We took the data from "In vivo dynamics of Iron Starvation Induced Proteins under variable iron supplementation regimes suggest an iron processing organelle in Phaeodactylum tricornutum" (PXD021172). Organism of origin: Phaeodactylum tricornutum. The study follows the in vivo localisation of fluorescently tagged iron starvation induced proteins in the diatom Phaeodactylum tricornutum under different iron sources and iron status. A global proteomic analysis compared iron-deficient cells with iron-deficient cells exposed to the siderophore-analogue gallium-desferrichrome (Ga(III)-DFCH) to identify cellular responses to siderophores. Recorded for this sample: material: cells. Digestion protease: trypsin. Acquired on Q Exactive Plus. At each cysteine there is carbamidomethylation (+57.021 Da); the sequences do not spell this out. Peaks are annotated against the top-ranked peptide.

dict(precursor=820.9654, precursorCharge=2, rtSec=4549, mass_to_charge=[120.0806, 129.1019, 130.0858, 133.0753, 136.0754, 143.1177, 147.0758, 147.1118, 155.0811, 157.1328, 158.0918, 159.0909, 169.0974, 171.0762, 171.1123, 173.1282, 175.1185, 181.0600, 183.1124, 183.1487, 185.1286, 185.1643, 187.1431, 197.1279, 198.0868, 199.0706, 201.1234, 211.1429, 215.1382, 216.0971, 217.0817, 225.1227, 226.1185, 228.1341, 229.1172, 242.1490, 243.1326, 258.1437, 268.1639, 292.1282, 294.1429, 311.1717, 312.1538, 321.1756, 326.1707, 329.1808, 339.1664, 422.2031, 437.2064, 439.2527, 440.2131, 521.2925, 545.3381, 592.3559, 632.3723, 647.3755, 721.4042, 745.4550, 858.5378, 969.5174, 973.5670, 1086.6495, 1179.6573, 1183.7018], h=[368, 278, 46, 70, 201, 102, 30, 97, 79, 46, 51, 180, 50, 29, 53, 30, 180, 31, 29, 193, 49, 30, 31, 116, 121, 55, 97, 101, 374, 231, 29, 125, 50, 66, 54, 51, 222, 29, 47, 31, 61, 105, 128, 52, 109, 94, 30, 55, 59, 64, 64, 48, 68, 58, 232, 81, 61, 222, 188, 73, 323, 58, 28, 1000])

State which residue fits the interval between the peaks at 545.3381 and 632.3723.
Subtraction gives 87.0342, which matches the residue mass of serine (S) (87.0320).

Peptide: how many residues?
The peptide is 15 residues long.

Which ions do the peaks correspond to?
y1 +R = 175.1185, y5 = 545.3381, y6 +S = 632.3723, y7 +L = 745.4550, y8 +L = 858.5378, y9 +D = 973.5670, y10 +I = 1086.6495, y11 +P = 1183.7018, y11++ = 592.3559, b2 +EL = 243.1326, y1-NH3 = 158.0918, y12-H2O++ = 647.3755, b2-H2O = 225.1227, b3-H2O = 312.1538, b4-H2O = 440.2131, a2 = 215.1382, int(LS-CO) = 173.1282, int(LS-H2O) = 183.1124, int(PI-CO) = 183.1487, int(SQ-H2O) = 198.0868, int(LS) = 201.1234, int(PI) = 211.1429, int(SQ) = 216.0971, int(QP) = 226.1185, int(ID) = 229.1172, int(LSQ-H2O) = 311.1717, int(PID) = 326.1707, int(LSQ) = 329.1808, int(PIDL) = 439.2527

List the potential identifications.
ELSQPIDLLSSGLLR - 0.99
Another precursor seems to contribute: GLSGFNVGASYTAGPLFTSLTVSSK, charge 3, m/z 821.09; its peaks: y1 = 147.1118, b2 = 171.1123, b3 = 258.1437, y3 = 321.1756, y5 = 521.2925, y7 = 721.4042, y9 = 969.5174, y11 = 1179.6573